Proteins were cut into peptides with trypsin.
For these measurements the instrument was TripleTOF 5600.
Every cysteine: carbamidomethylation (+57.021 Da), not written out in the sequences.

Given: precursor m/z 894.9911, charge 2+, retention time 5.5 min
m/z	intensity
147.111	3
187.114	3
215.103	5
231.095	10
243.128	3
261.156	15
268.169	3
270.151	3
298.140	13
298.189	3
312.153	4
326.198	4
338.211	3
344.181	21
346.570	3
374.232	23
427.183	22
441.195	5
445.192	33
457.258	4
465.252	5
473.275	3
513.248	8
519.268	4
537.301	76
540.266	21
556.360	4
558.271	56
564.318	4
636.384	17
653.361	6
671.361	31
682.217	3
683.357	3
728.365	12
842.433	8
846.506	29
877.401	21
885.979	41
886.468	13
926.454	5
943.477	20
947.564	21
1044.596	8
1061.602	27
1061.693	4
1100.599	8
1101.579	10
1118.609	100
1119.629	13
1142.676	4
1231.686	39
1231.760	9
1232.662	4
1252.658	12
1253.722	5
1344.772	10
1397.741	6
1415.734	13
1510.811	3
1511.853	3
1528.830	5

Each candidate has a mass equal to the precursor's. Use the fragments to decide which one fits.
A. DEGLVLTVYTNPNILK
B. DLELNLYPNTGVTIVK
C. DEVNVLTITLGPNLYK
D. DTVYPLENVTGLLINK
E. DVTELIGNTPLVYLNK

Final answer: E, DVTELIGNTPLVYLNK. b and y ions matched in the spectrum: 2 for A, 1 for B, 4 for C, 5 for D and 20 for E.

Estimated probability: 0.99
Ion assignments: 147.11 -> y1, 215.10 -> b2, 231.10 -> TE internal, 261.16 -> y2, 298.14 -> b3-18, 344.18 -> TEL internal, 374.23 -> y3, 427.18 -> b4-18, 445.19 -> b4, 473.28 -> PLVY internal, 537.30 -> y4, 540.27 -> b5-18, 558.27 -> b5, 636.38 -> y5, 653.36 -> b6-18, 671.36 -> b6, 842.43 -> b8, 846.51 -> y7, 885.98 -> p-18^2, 886.47 -> p-17^2, 926.45 -> b9-17, 943.48 -> b9, 947.56 -> y8, 1061.60 -> y9, 1100.60 -> y10-18, 1101.58 -> y10-17, 1118.61 -> y10, 1231.69 -> y11, 1252.66 -> b12, 1344.77 -> y12, 1397.74 -> b13-18, 1415.73 -> b13, 1510.81 -> b14-18, 1528.83 -> b14